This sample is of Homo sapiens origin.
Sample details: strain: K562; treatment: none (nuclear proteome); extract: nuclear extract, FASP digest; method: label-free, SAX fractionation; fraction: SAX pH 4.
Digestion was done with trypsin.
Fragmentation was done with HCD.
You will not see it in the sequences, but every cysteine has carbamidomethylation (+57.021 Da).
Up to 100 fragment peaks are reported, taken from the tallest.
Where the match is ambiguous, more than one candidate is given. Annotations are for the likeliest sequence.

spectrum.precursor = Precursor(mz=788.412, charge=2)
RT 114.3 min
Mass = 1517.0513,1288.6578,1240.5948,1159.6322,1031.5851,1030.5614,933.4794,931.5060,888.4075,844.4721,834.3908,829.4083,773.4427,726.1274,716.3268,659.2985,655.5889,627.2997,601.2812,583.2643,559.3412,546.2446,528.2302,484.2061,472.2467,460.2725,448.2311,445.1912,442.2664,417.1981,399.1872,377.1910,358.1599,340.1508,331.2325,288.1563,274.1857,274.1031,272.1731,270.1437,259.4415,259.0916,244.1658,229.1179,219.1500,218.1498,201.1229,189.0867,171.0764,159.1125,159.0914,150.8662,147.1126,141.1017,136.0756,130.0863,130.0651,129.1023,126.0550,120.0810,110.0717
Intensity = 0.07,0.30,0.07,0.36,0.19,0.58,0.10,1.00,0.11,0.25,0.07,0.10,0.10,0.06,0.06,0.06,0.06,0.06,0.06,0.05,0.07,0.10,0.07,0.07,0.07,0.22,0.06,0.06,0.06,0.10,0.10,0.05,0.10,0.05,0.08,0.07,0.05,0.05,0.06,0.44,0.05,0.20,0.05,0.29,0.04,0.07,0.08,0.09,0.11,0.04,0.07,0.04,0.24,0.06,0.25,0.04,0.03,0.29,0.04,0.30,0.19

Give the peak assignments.
129.1023: y1-H2O+
130.0863: y1-NH3+
147.1126: y1+
171.0764: b2-H2O+
189.0867: b2+
201.1229: y2-NH3+
218.1498: y2+
229.1179: VE internal
259.0916: EE internal
270.1437: b3-H2O+
274.1031: SAD internal
288.1563: b3+
331.2325: y3+
340.1508: VEE-H2O internal
358.1599: VEE internal
399.1872: b4-H2O+
417.1981: b4+
442.2664: y4-H2O+
445.1912: SVEE internal
460.2725: y4+
528.2302: b5-H2O+
546.2446: b5+
559.3412: y5+
627.2997: b6-H2O+
773.4427: y7+
844.4721: y8+
931.5060: y9+
1030.5614: y10+
1159.6322: y11+
1288.6578: y12+

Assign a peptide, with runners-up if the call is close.
TSVEEVSADVVEIAK
Probability correct: 0.99
Other contenders: none in contention